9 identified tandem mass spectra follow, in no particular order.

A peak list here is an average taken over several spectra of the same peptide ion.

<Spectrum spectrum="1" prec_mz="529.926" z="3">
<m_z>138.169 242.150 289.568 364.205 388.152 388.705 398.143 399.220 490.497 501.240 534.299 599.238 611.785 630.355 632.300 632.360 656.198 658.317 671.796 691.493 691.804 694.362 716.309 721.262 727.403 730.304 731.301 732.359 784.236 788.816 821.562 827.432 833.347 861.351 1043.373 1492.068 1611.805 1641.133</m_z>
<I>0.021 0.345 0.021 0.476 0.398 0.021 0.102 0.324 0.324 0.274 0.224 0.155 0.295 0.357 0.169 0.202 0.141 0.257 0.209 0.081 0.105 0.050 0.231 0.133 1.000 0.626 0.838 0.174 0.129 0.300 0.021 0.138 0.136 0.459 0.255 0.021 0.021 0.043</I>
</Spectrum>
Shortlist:
* SHLYGGDMPPLSWK 0.90
Monoisotopic mass: 1586.7551 Da
Matched intensity: 37%
Residues the ladder does not order: S1-Y4, G5-D7, P10-K14
Identified fragments:
  364.205 y6++
  501.240 b4
  630.355 y5
  727.403 y6
  730.304 b7
  833.347 a8
  861.351 b8

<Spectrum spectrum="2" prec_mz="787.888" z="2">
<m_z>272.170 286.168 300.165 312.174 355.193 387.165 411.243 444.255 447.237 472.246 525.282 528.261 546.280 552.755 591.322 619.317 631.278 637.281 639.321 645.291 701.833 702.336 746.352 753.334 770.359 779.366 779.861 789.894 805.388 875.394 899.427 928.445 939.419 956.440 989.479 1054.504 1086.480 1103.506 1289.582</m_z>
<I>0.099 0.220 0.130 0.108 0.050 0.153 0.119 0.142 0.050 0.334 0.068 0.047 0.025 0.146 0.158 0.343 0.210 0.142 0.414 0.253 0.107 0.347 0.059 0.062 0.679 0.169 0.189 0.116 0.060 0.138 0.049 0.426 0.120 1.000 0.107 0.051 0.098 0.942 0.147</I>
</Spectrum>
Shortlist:
* TALWFWMNNVHR 0.99
Monoisotopic mass: 1573.7612 Da
Matched intensity: 74%
Protein match: Endochitinase A (CHIA, P29022)
Residues the ladder does not order: T1-A2, H11-R12
Identified fragments:
  272.170 int(LW-CO)
  286.168 b3
  300.165 int(LW)
  312.174 y2
  411.243 y3
  444.255 a4
  447.237 int(LWF)
  472.246 b4
  525.282 y4
  591.322 a5
  619.317 b5
  639.321 y5
  645.291 y9++
  701.833 y10++
  753.334 y6-NH3
  770.359 y6
  779.366 prec-NH3++
  779.861 prec-NH3++ isotope
  805.388 b6
  939.419 y7-NH3
  956.440 y7
  1086.480 y8-NH3
  1103.506 y8
  1289.582 y9

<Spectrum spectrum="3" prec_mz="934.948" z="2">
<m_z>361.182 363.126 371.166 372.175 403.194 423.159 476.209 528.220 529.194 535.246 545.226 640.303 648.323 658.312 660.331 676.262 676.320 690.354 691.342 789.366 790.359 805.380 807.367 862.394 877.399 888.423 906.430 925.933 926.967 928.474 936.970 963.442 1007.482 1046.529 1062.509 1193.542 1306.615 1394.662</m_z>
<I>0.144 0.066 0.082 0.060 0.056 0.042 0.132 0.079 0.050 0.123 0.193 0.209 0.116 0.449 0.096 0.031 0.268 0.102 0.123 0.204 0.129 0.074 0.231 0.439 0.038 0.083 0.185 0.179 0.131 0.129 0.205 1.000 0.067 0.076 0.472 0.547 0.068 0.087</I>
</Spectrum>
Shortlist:
* SMGISSIMVTGDNWATAK 0.90
Monoisotopic mass: 1867.8808 Da
Matched intensity: 74%
Residues the ladder does not order: S1-S5, N13-K18
Identified fragments:
  371.166 b4-H2O
  476.209 b5
  545.226 b6-H2O
  648.323 a7
  658.312 b7-H2O
  676.320 b7
  690.354 y6
  789.366 b8-H2O
  790.359 b8-H2O isotope
  805.380 y7
  807.367 b8
  862.394 y8
  888.423 b9-H2O
  906.430 b9
  925.933 prec-H2O++
  963.442 y9
  1007.482 b10
  1062.509 y10
  1193.542 y11
  1306.615 y12

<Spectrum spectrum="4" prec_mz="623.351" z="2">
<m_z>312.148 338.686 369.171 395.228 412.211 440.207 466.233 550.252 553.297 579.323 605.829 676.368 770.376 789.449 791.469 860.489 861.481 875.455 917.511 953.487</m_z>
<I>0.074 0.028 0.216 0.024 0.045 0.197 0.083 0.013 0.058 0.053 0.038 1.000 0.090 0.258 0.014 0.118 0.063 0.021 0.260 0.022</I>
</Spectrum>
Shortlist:
* QSLGALPLYQR 0.99
Monoisotopic mass: 1244.6877 Da
Matched intensity: 91%
Residues the ladder does not order: Q1-L3, Y9-R11
Identified fragments:
  312.148 b3-NH3
  338.686 y5++
  369.171 b4-NH3
  395.228 y6++
  440.207 b5-NH3
  466.233 y3
  553.297 b6-NH3
  579.323 y4
  676.368 y5
  789.449 y6
  860.489 y7
  861.481 y7 isotope
  917.511 y8

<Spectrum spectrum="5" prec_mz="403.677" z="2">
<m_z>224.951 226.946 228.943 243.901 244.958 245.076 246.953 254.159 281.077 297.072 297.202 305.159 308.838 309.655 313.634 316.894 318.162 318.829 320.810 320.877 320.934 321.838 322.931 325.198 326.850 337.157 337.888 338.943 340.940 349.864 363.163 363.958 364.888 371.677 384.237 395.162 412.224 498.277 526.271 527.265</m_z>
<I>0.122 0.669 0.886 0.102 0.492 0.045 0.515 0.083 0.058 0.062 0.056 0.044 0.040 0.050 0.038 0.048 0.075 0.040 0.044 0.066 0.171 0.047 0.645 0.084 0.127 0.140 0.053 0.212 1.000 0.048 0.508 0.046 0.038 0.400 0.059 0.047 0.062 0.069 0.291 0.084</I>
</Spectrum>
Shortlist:
* RPASNM[Oxidation]D 0.90
Monoisotopic mass: 805.3389 Da
Matched intensity: 18%
Residues the ladder does not order: R1-P2
Identified fragments:
  254.159 b2
  281.077 y2
  297.202 a3
  325.198 b3
  337.157 b6++
  371.677 prec-CH4SO++
  384.237 a4
  395.162 prec-NH3++
  412.224 b4
  498.277 a5
  526.271 b5

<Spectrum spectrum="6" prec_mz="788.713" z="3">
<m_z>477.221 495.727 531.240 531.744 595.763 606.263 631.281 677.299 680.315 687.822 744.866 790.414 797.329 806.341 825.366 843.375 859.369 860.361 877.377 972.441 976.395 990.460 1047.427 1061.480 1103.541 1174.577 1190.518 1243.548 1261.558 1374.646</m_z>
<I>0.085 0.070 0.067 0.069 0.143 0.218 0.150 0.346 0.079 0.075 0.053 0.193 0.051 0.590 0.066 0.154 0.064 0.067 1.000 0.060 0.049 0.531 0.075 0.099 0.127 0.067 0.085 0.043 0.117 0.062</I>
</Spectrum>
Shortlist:
* TLSYTNYFAEALIAEAEQDSK 0.99
Monoisotopic mass: 2363.1169 Da
Matched intensity: 67%
Residues the ladder does not order: T1-N6, F8-A9, Q18-K21
Identified fragments:
  477.221 y4
  606.263 y5
  677.299 y6
  680.315 b6
  806.341 y7
  825.366 b7-H2O
  843.375 b7
  859.369 y8-H2O
  860.361 y8-H2O isotope
  877.377 y8
  1061.480 b9
  1103.541 y10
  1174.577 y11
  1190.518 b10
  1243.548 b11-H2O
  1261.558 b11
  1374.646 b12

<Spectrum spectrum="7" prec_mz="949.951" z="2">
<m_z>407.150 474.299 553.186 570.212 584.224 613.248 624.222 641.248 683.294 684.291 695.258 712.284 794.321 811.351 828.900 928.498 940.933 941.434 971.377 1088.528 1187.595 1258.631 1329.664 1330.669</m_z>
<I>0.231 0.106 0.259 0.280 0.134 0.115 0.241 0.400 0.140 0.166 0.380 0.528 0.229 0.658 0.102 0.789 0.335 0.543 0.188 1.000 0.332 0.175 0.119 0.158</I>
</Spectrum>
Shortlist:
* QDYYAAVC[Carbamidomethyl]PDLESIVR 0.90
Monoisotopic mass: 1897.8880 Da
Matched intensity: 95%
Residues the ladder does not order: Q1-Y3, P9-E12, S13-R16
Identified fragments:
  407.150 b3
  474.299 y4
  553.186 b4-NH3
  570.212 b4
  613.248 a5
  624.222 b5-NH3
  641.248 b5
  684.291 a6
  695.258 b6-NH3
  712.284 b6
  794.321 b7-NH3
  811.351 b7
  928.498 y8
  940.933 prec-H2O++
  941.434 prec-NH3++
  971.377 b8
  1088.528 y9
  1187.595 y10
  1258.631 y11
  1329.664 y12
  1330.669 y12 isotope

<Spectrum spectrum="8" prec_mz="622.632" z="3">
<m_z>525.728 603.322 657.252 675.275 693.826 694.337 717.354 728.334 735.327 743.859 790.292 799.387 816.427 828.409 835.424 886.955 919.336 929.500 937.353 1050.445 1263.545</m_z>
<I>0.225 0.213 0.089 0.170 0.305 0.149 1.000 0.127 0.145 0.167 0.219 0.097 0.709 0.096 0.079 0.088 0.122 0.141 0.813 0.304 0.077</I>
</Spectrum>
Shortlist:
* TAHDSYN[Deamidated]FLVNWLER 0.90
Monoisotopic mass: 1864.8744 Da
Matched intensity: 78%
Residues the ladder does not order: T1-Y6, W12-R15
Identified fragments:
  525.728 b9++
  603.322 y4
  657.252 b6-H2O
  675.275 b6
  717.354 y5
  790.292 b7
  799.387 y6-NH3
  816.427 y6
  919.336 b8-H2O
  929.500 y7
  937.353 b8
  1050.445 b9
  1263.545 b11

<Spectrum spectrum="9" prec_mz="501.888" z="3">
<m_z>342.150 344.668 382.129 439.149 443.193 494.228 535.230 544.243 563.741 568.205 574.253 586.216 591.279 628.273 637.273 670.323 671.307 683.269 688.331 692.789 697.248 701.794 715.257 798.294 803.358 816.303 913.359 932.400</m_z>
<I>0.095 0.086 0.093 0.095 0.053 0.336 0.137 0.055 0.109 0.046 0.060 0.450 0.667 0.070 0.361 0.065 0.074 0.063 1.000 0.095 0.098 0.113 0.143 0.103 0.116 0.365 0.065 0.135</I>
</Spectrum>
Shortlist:
* TEFGHEDPPGFDR 0.99
Monoisotopic mass: 1502.6426 Da
Matched intensity: 84%
Residues the ladder does not order: G10-R13
Identified fragments:
  342.150 int(FGH)
  344.668 y6++
  382.129 int(HED)
  439.149 int(GHED)
  494.228 y4
  535.230 y9++
  563.741 y10++
  574.253 y5-NH3
  591.279 y5
  628.273 y11-H2O++
  637.273 y11++
  670.323 y6-H2O
  671.307 y6-NH3
  683.269 b6-H2O
  688.331 y6
  692.789 y12-H2O++
  701.794 y12++
  798.294 b7-H2O
  803.358 y7
  816.303 b7
  913.359 b8
  932.400 y8

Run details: Sample origin: Zea mays. Method used for fragmentation: CID.